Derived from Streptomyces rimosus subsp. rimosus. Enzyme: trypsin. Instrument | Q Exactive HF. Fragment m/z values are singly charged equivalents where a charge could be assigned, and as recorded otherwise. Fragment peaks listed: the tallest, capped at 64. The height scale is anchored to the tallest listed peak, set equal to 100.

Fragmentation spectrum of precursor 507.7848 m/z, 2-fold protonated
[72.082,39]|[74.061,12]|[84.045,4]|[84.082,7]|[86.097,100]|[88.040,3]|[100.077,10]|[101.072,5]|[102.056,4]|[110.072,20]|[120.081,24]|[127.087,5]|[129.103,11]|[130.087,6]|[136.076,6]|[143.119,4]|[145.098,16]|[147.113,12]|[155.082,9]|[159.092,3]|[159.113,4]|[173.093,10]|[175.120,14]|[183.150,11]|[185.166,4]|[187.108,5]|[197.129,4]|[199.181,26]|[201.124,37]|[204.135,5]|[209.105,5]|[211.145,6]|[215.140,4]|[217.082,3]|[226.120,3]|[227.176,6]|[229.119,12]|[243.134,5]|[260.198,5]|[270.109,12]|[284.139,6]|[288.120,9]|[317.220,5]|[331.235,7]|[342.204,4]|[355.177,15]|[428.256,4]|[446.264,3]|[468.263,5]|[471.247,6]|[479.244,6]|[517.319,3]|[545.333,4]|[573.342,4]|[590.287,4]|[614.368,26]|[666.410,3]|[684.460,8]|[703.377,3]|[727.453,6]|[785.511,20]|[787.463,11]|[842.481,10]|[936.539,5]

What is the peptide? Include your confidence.
ATDLPWALK
Estimated confidence: very high, 99%
Runners-up: n/a

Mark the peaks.
147.113 = y1, 260.198 = y2, 331.235 = y3, 517.319 = y4, 614.368 = y5, 727.453 = y6, 842.481 = y7, 173.093 = b2, 288.120 = b3, 129.103 = y1-H2O, 130.087 = y1-NH3, 155.082 = b2-H2O, 270.109 = b3-H2O, 145.098 = a2, 355.177 = PWA internal, 468.263 = LPWA internal, 74.061 = imm T, 84.082 = imm K-NH3, 86.097 = imm L/I, 88.040 = imm D, 159.092 = imm W

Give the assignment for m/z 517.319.
mz=517.319; ion=y4; description=the last 4 residues (WALK), charge 1+

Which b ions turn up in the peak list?
b2 and b3.

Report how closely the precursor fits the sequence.
Calculated m/z: 507.7846; error: +0.5 ppm.